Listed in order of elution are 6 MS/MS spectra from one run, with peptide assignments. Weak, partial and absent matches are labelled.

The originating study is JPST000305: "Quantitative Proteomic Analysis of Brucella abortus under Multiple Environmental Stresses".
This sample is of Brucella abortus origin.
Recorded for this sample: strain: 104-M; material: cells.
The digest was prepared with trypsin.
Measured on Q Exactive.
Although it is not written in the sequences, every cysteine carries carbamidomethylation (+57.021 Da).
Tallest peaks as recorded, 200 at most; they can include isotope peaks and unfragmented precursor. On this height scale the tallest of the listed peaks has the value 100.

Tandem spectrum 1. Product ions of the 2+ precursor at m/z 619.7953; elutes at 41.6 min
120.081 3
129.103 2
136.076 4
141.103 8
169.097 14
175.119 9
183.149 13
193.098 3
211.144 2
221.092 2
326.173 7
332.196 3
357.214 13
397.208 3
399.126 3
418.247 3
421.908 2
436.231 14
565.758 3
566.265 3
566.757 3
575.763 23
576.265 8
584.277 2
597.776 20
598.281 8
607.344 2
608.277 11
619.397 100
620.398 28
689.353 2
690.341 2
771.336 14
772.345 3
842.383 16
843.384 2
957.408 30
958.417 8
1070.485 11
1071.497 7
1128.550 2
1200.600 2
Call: not identified

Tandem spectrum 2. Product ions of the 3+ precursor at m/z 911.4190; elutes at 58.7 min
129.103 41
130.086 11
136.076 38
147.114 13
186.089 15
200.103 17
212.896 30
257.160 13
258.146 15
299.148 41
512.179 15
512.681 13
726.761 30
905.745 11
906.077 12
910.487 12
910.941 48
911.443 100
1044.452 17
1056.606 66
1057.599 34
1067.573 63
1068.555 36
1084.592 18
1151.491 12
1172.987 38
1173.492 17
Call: none found

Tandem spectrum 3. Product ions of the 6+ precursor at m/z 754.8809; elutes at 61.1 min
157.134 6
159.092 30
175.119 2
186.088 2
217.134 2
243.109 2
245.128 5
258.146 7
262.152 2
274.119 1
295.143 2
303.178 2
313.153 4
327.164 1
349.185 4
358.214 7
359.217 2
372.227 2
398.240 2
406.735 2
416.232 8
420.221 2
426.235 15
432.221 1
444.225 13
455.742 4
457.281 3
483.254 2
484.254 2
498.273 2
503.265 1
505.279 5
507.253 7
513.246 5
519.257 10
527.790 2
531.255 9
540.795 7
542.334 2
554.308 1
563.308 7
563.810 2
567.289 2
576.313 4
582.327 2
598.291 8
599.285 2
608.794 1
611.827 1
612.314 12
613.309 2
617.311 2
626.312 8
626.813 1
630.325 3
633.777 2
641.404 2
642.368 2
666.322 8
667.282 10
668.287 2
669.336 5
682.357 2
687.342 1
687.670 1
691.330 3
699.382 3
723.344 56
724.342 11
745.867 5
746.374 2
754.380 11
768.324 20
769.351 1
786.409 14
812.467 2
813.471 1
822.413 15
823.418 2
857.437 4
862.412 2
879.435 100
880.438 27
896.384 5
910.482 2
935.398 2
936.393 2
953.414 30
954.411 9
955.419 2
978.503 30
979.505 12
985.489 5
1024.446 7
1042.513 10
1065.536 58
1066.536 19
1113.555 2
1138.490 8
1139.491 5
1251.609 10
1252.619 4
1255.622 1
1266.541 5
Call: no reliable match
A peptide near this m/z would explain some peaks: WGVSAAAPVAVAAAGGAAPAAAAEEK (3+), giving y9 (857.437), b10 (910.482), y11 (985.489), y12 (1042.513), y13 (1113.555), y15 (1255.622)

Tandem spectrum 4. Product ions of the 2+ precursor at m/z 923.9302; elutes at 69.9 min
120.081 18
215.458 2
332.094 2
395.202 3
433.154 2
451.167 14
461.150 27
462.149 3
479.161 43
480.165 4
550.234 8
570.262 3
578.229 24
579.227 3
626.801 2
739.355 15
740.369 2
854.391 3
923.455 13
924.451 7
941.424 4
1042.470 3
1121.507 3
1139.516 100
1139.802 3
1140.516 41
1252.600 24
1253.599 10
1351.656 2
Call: unknown

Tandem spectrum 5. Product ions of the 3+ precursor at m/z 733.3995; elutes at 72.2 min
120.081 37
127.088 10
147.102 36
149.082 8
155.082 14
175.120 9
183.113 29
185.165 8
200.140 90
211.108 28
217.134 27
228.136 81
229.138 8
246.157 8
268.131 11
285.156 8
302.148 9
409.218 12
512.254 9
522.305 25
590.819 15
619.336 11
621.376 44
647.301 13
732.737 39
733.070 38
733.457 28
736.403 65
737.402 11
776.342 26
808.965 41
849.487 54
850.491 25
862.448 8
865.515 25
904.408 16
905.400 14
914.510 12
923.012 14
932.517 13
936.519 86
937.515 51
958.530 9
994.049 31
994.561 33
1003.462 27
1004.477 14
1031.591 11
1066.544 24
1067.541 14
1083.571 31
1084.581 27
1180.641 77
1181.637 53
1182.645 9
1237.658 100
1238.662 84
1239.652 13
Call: no reliable match

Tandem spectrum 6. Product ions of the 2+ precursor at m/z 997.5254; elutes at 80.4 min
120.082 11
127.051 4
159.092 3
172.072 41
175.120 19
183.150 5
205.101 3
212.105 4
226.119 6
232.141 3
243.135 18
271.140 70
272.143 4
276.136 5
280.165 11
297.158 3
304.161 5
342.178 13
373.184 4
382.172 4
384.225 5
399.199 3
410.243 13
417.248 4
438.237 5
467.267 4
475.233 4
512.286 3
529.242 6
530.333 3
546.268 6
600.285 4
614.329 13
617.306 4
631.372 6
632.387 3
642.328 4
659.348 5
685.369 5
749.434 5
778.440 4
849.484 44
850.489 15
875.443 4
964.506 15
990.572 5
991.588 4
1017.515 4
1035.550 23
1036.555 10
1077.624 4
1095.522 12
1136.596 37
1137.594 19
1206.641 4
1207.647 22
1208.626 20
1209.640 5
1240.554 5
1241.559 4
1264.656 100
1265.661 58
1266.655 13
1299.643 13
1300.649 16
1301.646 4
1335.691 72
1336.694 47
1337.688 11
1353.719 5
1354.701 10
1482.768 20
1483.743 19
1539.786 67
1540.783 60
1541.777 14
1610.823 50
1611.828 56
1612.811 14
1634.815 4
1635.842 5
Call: not identified